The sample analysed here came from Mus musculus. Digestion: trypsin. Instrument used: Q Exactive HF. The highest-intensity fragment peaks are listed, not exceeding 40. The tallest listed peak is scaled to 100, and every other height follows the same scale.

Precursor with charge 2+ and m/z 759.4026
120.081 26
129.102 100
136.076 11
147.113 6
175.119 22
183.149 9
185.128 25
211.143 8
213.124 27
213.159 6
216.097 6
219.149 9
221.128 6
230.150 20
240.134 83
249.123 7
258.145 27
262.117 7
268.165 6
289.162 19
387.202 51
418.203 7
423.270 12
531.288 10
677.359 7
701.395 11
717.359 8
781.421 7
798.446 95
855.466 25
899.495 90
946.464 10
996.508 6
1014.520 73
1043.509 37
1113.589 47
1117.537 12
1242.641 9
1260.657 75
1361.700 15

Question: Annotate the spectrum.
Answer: y1 (175.119), y2 (289.162), y3 (418.203), y4 (531.288), y6 (701.395), y7 (798.446), y8 (899.495), y9 (1014.520), y10 (1113.589), y11 (1260.657), y12 (1361.700), b2 (258.145), y7-NH3 (781.421), y9-H2O (996.508), y11-H2O (1242.641), b2-H2O (240.134), b3-H2O (387.202), a1 (129.102), a2 (230.150), int. TF-CO (221.128), int. TF (249.123), int. PGI (268.165), immonium F (120.081)

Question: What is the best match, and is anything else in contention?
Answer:
1) (cam)-VTFVDTPGIIENR [high]

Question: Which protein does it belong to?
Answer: Sarcalumenin (Srl, Q7TQ48), residues 185 to 197.